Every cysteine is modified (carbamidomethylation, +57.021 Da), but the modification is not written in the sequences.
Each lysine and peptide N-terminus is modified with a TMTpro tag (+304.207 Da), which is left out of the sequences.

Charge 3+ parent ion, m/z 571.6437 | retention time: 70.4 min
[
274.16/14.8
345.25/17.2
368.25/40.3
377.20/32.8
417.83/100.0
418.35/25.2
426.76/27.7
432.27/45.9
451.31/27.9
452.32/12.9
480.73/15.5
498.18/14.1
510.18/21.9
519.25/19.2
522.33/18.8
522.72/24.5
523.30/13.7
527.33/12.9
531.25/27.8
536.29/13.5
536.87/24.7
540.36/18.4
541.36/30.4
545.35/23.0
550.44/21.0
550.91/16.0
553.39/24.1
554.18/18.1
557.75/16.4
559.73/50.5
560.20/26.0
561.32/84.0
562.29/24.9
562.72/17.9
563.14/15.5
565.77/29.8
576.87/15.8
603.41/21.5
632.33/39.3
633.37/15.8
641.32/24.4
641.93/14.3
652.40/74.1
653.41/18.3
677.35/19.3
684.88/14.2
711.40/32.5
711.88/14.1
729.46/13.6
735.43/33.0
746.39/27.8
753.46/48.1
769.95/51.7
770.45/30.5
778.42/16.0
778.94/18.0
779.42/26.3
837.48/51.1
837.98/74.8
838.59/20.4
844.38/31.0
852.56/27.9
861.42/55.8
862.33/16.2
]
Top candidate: FTVTVDNAESAVR
Confidence: 0.99
Modifications: only the fixed ones | Chemical formula: C68[13C]7H122N18[15N]2O25 | Backbone bonds with an ion: 11 of 12 | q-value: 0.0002 | Taxon: Streptomyces formicae | Precursor neutral mass: 1711.909 Da
Marked peaks: 274.16 = y2, 345.25 = y3, 432.27 = y4, 480.73 = y9^2, 531.25 = y10^2, 541.36 = b7^2, 553.39 = b2, 561.32 = y5, 562.29 = y5 iso1, 576.87 = b8^2, 632.33 = y6, 633.37 = y6 iso1, 641.32 = b9^2, 652.40 = b3, 653.41 = b3 iso1, 684.88 = b10^2, 711.40 = b11-18^2, 735.43 = b4-18, 746.39 = y7, 753.46 = b4, 769.95 = b12^2, 852.56 = b5, 861.42 = y8, 862.33 = y8 iso1

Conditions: Sample source (organism): Streptomyces formicae. Conditions of this sample: material: whole-cell biomass; medium: SFM agar; time: 5 days growth. The digestion used trypsin. Instrument: Orbitrap Eclipse, CID. Fragment m/z values are accurate only to about 0.5.